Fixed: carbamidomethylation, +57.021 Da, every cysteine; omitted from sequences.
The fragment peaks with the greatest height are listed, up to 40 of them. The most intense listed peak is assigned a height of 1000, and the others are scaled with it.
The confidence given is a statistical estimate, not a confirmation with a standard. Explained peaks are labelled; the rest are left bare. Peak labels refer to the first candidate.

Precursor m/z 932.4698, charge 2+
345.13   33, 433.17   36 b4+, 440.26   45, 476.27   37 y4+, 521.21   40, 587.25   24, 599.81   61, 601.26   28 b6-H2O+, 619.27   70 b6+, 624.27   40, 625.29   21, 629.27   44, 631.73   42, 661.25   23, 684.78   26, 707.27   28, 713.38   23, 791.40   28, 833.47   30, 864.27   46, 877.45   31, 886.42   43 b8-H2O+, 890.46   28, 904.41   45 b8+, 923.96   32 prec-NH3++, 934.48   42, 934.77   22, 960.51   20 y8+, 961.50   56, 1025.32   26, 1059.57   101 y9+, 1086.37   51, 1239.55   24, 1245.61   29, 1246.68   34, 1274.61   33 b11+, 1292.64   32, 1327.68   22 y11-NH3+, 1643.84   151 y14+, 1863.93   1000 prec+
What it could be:
1. YGPDSVWVQEINSLTR (very likely, 90%)
Modified residues: none
Cleavages seen: 7 of 15
From protein: Autotransporter protein (CCNA_00290, A0A0H3C5K7)
Species: Caulobacter vibrioides
Precursor neutral mass: 1862.925 Da
Order taken from the database: Y1-G2, P3-D4, S5-V6, Q9-I11, S13-R16

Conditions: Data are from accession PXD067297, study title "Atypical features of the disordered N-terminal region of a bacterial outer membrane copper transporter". The sample was taken from Caulobacter vibrioides NA1000. Sample details: strain: NA1000; medium: PYE. The digestion used trypsin. Measurements were performed with timsTOF Pro as the instrument.